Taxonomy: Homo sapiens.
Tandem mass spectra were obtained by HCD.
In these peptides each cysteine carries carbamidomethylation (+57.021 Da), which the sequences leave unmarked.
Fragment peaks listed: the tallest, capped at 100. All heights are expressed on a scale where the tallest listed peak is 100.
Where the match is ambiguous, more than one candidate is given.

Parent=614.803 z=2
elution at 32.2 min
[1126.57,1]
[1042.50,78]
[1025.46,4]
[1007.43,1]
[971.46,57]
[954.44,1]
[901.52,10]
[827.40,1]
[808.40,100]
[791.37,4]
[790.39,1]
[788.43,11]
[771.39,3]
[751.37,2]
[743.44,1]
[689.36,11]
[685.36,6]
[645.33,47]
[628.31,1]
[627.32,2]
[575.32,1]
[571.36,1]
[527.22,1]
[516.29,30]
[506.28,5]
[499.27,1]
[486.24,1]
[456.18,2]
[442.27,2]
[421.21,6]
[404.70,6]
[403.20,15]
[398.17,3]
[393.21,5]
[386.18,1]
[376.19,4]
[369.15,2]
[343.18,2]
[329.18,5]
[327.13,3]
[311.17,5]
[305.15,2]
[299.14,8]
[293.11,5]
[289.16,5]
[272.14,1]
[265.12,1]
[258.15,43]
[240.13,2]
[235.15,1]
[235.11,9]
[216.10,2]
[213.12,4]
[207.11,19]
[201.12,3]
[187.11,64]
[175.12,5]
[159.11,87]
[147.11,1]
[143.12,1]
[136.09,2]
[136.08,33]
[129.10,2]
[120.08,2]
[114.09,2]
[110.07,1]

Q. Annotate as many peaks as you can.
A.
m/z 136.08: immonium Y
m/z 159.11: a2
m/z 175.12: y1
m/z 187.11: b2
m/z 207.11: int(AY-CO)
m/z 235.11: int(AY)
m/z 240.13: b3-H2O
m/z 258.15: b3
m/z 265.12: int(YE-CO)
m/z 272.14: y2-NH3
m/z 289.16: y2
m/z 293.11: int(YE)
m/z 299.14: int(YY-CO)
m/z 327.13: int(YY)
m/z 386.18: y3-NH3
m/z 393.21: a4
m/z 398.17: int(AYY)
m/z 403.20: y3
m/z 404.70: y6^2+
m/z 421.21: b4
m/z 456.18: int(YYE)
m/z 486.24: y7^2+
m/z 516.29: y4
m/z 627.32: y5-H2O
m/z 645.33: y5
m/z 790.39: y6-H2O
m/z 791.37: y6-NH3
m/z 808.40: y6
m/z 954.44: y7-NH3
m/z 971.46: y7
m/z 1042.50: y8

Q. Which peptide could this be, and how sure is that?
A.
1) SVAYYELNNR: very high
Looks chimeric with: LSQLVNSNNLK [z=2] - y1 147.11, b2 201.12, b3 329.18, b4 442.27, y6 689.36, y7 788.43, y8 901.52